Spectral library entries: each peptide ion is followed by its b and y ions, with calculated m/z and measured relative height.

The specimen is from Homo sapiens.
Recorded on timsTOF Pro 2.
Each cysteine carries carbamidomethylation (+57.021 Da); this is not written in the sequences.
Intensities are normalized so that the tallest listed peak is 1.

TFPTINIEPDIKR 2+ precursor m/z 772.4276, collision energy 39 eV
-----
249.123 ... 0.47 b2
303.214 ... 0.62 y2
447.224 ... 0.66 b4
531.325 ... 0.48 y4
560.308 ... 0.17 b5
628.378 ... 0.41 y5
674.351 ... 0.53 b6
757.420 ... 0.30 y6
787.435 ... 0.45 b7
870.504 ... 0.46 y7
916.477 ... 0.52 b8
984.547 ... 1.00 y8
1097.631 ... 0.25 y9
1198.679 ... 0.36 y10
1295.732 ... 0.52 y11
-----

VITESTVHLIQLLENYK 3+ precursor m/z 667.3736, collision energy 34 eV
-----
424.219 ... 0.42 y3
530.282 ... 0.30 b5
553.262 ... 0.44 y4
611.346 ... 0.44 b11++
635.861 ... 0.57 y10++
666.346 ... 0.56 y5
667.888 ... 0.58 b12++
730.398 ... 0.38 b7
779.430 ... 1.00 y6
779.435 ... 0.63 y13++
843.957 ... 0.65 y14++
894.481 ... 0.51 y15++
907.488 ... 0.20 y7
951.023 ... 0.40 y16++
1020.572 ... 0.34 y8
1133.656 ... 0.38 y9
1270.715 ... 0.54 y10
-----

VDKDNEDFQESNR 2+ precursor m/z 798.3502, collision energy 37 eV
-----
633.295 ... 0.52 y5
780.363 ... 1.00 y6
963.405 ... 0.33 b8
1091.464 ... 0.78 b9
1253.503 ... 0.49 y10
-----

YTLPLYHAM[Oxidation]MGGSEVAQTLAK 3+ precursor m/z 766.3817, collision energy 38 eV
-----
265.118 ... 1.00 b2
432.282 ... 0.66 y4
560.340 ... 0.63 y5
631.377 ... 0.54 y6
773.871 ... 0.72 y15++
833.884 ... 0.68 b15++
859.488 ... 0.76 y8
946.520 ... 0.24 y9
959.499 ... 0.48 b8
960.471 ... 0.72 y18++
1060.563 ... 0.16 y11
1067.537 ... 0.82 y20++
1106.534 ... 0.68 b9
-----

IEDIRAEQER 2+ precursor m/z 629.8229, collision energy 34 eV
-----
358.161 ... 0.89 b3
432.220 ... 0.84 y3
632.300 ... 0.57 y5
827.426 ... 0.70 b7
955.484 ... 1.00 b8
1084.527 ... 0.65 b9
-----

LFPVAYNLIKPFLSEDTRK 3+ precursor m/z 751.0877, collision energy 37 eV
-----
528.318 ... 0.40 b5
546.788 ... 0.71 y9++
610.835 ... 1.00 y10++
667.377 ... 0.94 y11++
735.363 ... 0.49 y6
848.447 ... 0.47 y7
897.991 ... 0.64 y15++
995.516 ... 1.00 y8
996.052 ... 0.58 y17++
1333.747 ... 0.46 y11
-----

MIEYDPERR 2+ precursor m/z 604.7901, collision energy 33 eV
-----
331.220 ... 0.82 y2
374.174 ... 0.71 b3
460.263 ... 0.66 y3
537.238 ... 0.50 b4
557.315 ... 1.00 y4
652.265 ... 0.39 b5
672.342 ... 0.58 y5
749.317 ... 0.11 b6
835.406 ... 0.55 y6
964.448 ... 0.42 y7
1034.461 ... 0.60 b8
-----

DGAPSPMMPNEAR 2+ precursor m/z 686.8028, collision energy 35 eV
-----
428.178 ... 1.00 b5
586.294 ... 0.58 y5
656.271 ... 0.77 b7
717.335 ... 0.37 y6
848.375 ... 0.44 y7
945.428 ... 0.56 y8
1032.460 ... 0.56 y9
1129.513 ... 0.37 y10
-----

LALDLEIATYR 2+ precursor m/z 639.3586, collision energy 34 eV
-----
413.239 ... 0.34 b4
439.230 ... 0.35 y3
510.267 ... 1.00 y4
526.324 ... 0.13 b5
623.351 ... 0.60 y5
655.366 ... 0.26 b6
752.394 ... 0.53 y6
768.450 ... 0.24 b7
839.487 ... 0.20 b8
865.478 ... 0.77 y7
980.505 ... 0.24 y8
1093.589 ... 0.49 y9
1103.598 ... 0.23 b10
1164.626 ... 0.18 y10
-----

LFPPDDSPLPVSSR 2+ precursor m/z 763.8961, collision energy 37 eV
-----
261.160 ... 1.00 b2
545.304 ... 0.91 y5
755.441 ... 0.55 y7
772.351 ... 0.84 b7
842.473 ... 0.79 y8
957.500 ... 0.88 y9
982.488 ... 0.53 b9
1169.580 ... 0.57 y11
1265.641 ... 0.45 b12
1266.632 ... 0.70 y12
-----

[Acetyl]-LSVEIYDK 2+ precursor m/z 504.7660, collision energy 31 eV
-----
243.134 ... 0.24 b2
342.202 ... 0.16 b3
538.287 ... 0.90 y4
667.330 ... 1.00 y5
766.398 ... 0.99 y6
-----

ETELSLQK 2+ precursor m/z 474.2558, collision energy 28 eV
-----
388.255 ... 0.90 y3
475.287 ... 0.44 y4
588.372 ... 0.63 y5
717.414 ... 1.00 y6
801.399 ... 0.57 b7
-----